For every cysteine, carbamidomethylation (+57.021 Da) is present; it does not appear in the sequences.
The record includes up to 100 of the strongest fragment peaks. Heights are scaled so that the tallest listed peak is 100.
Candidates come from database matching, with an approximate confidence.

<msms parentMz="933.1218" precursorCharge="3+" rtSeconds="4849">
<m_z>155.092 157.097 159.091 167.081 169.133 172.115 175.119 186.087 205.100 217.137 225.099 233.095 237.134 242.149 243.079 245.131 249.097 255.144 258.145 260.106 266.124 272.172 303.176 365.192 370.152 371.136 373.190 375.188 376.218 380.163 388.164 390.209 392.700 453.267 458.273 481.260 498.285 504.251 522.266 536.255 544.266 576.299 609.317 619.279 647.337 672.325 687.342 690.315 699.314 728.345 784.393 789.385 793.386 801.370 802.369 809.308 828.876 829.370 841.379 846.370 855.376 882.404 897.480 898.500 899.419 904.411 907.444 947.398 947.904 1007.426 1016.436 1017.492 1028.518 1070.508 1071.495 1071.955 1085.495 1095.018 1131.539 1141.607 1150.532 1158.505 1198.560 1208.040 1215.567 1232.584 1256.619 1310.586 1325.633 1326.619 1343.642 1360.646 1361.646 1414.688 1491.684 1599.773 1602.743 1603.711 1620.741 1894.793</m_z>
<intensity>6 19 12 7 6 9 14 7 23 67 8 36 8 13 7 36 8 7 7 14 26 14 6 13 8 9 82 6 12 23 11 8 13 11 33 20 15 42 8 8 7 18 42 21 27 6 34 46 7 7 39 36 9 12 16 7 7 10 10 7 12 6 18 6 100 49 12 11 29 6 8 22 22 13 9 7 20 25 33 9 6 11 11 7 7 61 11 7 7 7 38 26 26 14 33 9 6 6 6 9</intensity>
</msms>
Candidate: IMVHQPSGGYQGQASDIMIHAAETQK
Confidence in the match: 99%
Chemical formula: C119H189N35O39S2; Precursor error: +4.0 ppm; Cleavages seen: 16 of 25; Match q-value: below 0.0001; Protein match: ATP-dependent Clp protease proteolytic subunit (clpP, Q5LUQ0); Position in protein: 129-154; Protein's organism: Ruegeria pomeroyi; Stretches of unproven order: I1-M2, V3-H4, P6-G9, G12-Q13, A22-E23, T24-K26
Ions assigned: 217.137 a2, 245.131 b2, 258.145 y2-NH3, 365.192 internal VHQ, 376.218 y3, 392.700 y7 2+, 453.267 a4, 481.260 b4, 576.299 y5, 609.317 b5, 647.337 y6, 672.325 y12 2+, 784.393 y7, 828.876 b16 2+, 897.480 y8, 907.444 b9, 1028.518 y9, 1070.508 b10, 1095.018 y21 2+, 1141.607 y10, 1150.532 y22-NH3 2+, 1198.560 b11, 1256.619 y11, 1325.633 y12-H2O, 1326.619 y12-NH3, 1414.688 y13, 1599.773 y15
Another precursor seems to contribute: TMFVGVQHPGEEGDSHWPDGGDSVPR/3 at m/z 931.75, with 175.119 y1, 233.095 b2, 272.172 y2, 380.163 b3, 458.273 y4, 536.255 b5, 687.342 y7, 802.369 y8, 899.419 y9, 1085.495 y10

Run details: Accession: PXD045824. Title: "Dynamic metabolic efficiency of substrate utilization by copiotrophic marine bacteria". Species in the dataset: Alteromonas macleodii and Ruegeria pomeroyi DSS-3. The sample: strain: DSS-3; material: cells; medium: glucose + acetate. Enzymatic digestion was performed using trypsin. Measurements were performed with Orbitrap Fusion as the instrument.